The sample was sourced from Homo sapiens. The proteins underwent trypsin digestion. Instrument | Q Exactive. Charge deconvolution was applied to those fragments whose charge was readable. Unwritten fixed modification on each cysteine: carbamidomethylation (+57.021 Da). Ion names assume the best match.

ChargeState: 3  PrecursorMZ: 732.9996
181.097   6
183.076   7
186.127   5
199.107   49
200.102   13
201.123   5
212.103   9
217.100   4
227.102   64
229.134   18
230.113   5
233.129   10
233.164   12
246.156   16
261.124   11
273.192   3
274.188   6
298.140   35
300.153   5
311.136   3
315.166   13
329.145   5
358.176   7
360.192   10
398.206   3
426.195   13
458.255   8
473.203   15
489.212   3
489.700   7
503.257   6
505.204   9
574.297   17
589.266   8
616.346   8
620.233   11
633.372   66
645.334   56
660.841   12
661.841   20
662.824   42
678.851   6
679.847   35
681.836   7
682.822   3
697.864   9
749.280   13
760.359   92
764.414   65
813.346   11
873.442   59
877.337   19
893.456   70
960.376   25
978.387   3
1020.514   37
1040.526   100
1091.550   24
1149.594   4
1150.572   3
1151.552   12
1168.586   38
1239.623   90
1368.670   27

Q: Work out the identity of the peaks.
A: 246.16 is y2, 503.26 is y4, 574.30 is y5, 645.33 is y6, 760.36 is y7, 873.44 is y8, 1020.51 is y9, 1091.55 is y10, 505.20 is b4, 620.23 is b5, 749.28 is b6, 877.34 is b7, 978.39 is b8, 358.18 is y3-NH3, 181.10 is b2-CH4SO, 813.35 is b7-CH4SO, 960.38 is b8-H2O, 217.10 is a2, 300.15 is internal IDA, 311.14 is internal AQE-H2O, 329.15 is internal AQE, 473.20 is internal PPYD

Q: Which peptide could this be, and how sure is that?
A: M[Oxidation]PPYDEQTQAFIDAAQEAR, probability 99%

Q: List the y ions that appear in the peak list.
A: y2, y4, y5, y6, y7, y8, y9 and y10.

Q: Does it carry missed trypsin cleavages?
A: None present.

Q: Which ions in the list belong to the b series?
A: b4, b5, b6, b7 and b8.

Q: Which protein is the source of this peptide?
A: Glucosidase 2 subunit beta (PRKCSH, P14314), residues 356 to 374.